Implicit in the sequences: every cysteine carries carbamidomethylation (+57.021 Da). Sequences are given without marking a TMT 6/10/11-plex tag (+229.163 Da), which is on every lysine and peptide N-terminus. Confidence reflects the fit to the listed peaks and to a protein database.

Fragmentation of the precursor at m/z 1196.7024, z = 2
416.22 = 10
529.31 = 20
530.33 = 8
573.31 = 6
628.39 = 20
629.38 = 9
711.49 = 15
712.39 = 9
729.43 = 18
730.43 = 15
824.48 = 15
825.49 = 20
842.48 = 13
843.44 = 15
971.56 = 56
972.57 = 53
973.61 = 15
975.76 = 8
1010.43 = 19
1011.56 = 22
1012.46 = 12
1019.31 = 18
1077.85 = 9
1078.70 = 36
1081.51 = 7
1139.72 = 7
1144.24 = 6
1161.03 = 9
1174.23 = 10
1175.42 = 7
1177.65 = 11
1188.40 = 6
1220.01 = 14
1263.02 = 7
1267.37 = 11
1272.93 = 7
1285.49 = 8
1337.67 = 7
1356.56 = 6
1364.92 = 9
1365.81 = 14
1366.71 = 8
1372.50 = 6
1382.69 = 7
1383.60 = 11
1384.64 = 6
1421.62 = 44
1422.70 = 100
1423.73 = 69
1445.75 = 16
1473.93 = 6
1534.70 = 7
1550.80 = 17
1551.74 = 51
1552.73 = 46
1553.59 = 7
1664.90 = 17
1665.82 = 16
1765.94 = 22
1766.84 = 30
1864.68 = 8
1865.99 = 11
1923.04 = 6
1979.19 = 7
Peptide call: SVLVTIEPAGSVPALGVTPTVR
Confidence: high
Formula: C105[13C]4H187N26[15N]O32 | Monoisotopic mass: 2391.3940 Da | Error: -1.6 ppm | Explained intensity: 27% | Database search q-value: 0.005 | Protein match: Basement membrane-specific heparan sulfate proteoglycan core protein (HSPG2, P98160) | Taxon: Homo sapiens | Residues whose order the peaks leave open: S1-V2, T5-I6, P8-A9, G10-V12, P13-V17, T18-R22
Explained peaks: 416.22 [b2], 529.31 [b3], 530.33 [b3 iso1], 573.31 [y5], 628.39 [b4], 629.38 [b4 iso1], 711.49 [b5-H2O or y15(2+)], 729.43 [y7 or b5], 824.48 [b6-H2O or y8-H2O], 825.49 [y8-NH3 or b6-NH3], 842.48 [y8 or b6], 971.56 [b7], 1010.43 [y10], 1139.72 [b9], 1382.69 [b12], 1421.62 [y15], 1550.80 [y16]

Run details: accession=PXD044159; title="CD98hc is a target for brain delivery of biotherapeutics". Taxonomy: Homo sapiens. Protein cleavage by trypsin. Instrument and fragmentation method: Orbitrap Fusion, CID. The fragment scans are low resolution (about ±0.5 m/z).